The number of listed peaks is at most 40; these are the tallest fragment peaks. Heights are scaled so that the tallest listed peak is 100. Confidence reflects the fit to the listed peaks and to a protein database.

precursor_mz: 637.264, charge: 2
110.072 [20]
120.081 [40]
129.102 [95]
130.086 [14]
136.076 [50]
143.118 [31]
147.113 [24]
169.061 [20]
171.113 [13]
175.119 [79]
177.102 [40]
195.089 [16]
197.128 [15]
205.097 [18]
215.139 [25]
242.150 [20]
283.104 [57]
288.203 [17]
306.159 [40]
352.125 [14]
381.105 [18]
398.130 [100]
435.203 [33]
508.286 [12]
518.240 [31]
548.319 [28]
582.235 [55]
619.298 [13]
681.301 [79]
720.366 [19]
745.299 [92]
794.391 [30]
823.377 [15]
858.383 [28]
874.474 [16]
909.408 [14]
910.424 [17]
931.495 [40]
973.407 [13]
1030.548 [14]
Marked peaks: {"175.119": "y(1) +R", "306.159": "y(2) +M", "435.203": "y(3) +E", "582.235": "y(4) +M[Oxidation]", "745.299": "y(5) +Y", "858.383": "y(6) +L", "973.407": "y(7) +D", "518.240": "y(4)-CH4SO", "681.301": "y(5)-CH4SO", "794.391": "y(6)-CH4SO", "909.408": "y(7)-CH4SO", "169.061": "b(2)-H2O", "283.104": "b(3)-H2O", "398.130": "b(4)-H2O", "136.076": "imm Y"}
Ranked matches:
  EGNDLYM[Oxidation]EMR (98%)
PTMs: oxidation on M7 | Elemental formula: C51H80N14O20S2 | Order not shown by the fragments: E1-N3

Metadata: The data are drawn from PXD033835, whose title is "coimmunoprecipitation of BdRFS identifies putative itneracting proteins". Sample species: Brachypodium distachyon. Experimental condition: material: leaf; health: healthy; extract: co-immunoprecipitation eluate, in-gel trypsin digest. Digest: trypsin. MS/MS acquired on Q Exactive HF. Processing: isotope clusters collapsed and converted to charge 1; other peaks left as measured.